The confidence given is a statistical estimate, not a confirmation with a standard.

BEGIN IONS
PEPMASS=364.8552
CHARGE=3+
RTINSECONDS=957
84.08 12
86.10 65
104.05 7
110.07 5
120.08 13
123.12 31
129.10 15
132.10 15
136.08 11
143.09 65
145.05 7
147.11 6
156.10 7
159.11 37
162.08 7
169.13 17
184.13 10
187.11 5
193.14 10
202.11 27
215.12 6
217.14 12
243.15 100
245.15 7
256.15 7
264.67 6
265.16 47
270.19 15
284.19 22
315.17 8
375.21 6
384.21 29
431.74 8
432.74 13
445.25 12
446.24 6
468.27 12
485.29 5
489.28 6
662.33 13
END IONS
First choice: SVLMSGFSHK
Conf.: highly likely
Molecular formula: C48H77N13O14S; Precursor error: +0.4 ppm; Share of listed intensity explained: 25%; Bond coverage: 3 of 9; Protein match: AMP deaminase 2 (AMPD2, Q01433); Organism: Homo sapiens; Measured neutral mass: 1091.544 Da
Fragment annotation: y1 = 147.11, y6 = 662.33, b2 = 187.11, y1-H2O = 129.10, a2 = 159.11, imm. K-NH3 = 84.08, imm. L/I = 86.10, imm. M = 104.05, imm. H = 110.07, imm. F = 120.08

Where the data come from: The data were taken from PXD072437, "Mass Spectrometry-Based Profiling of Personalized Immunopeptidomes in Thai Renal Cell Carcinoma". Species: Homo sapiens. The workflow contained no protease digestion step. Measured on Q Exactive HF.